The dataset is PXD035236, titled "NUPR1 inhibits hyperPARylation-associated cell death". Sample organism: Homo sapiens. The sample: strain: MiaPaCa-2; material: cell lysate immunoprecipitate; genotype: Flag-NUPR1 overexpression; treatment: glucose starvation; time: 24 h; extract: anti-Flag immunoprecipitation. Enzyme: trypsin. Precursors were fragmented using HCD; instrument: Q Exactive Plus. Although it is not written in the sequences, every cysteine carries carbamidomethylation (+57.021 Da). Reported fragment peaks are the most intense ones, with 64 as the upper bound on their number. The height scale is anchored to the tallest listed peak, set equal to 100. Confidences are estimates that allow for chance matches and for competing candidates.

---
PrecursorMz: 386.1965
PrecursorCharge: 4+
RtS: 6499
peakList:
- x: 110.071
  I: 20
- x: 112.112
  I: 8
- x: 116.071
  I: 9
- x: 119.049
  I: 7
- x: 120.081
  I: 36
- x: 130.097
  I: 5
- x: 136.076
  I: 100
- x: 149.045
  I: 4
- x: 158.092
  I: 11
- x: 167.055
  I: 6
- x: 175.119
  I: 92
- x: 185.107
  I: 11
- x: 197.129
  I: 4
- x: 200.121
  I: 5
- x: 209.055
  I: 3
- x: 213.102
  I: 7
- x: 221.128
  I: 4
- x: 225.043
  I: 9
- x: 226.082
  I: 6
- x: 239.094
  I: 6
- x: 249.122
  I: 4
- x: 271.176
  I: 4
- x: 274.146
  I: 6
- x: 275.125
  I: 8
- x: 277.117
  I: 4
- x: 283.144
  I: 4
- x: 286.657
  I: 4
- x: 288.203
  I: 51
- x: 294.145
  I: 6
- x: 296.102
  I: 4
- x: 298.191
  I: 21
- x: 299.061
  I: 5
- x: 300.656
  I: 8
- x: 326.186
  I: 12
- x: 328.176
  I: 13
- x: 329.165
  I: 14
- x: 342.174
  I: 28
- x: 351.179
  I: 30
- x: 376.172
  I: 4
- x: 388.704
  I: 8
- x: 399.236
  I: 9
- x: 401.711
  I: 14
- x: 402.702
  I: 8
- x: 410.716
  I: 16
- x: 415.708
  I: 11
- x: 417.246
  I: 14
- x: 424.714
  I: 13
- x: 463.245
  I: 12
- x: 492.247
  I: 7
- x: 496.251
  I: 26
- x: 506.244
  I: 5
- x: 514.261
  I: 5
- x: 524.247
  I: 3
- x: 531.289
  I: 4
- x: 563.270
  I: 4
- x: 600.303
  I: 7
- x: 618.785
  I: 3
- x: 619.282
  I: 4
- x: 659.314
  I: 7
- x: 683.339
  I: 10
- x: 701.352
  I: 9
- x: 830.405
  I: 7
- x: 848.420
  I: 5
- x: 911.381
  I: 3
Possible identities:
#1 IWYHTFYNELR [90%]
Mods: none | Intensity explained: 64% | Backbone bonds with an ion: 8 of 10 | Organism: Homo sapiens | Observed mass: 1540.757 Da
Peak identities: 175.119 is y1, 288.203 is y2, 417.246 is y3, 531.289 is y4, 463.245 is b3, 600.303 is b4, 300.656 is b4 2+, 701.352 is b5, 351.179 is b5 2+, 848.420 is b6, 424.714 is b6 2+, 506.244 is b7 2+, 563.270 is b8 2+, 158.092 is y1-NH3, 271.176 is y2-NH3, 399.236 is y3-H2O, 200.121 is y3-H2O 2+, 514.261 is y4-NH3, 683.339 is b5-H2O, 342.174 is b5-H2O 2+, 830.405 is b6-H2O, 415.708 is b6-H2O 2+, 618.785 is b9-H2O 2+, 619.282 is b9-NH3 2+, 110.071 is imm. H, 120.081 is imm. F, 136.076 is imm. Y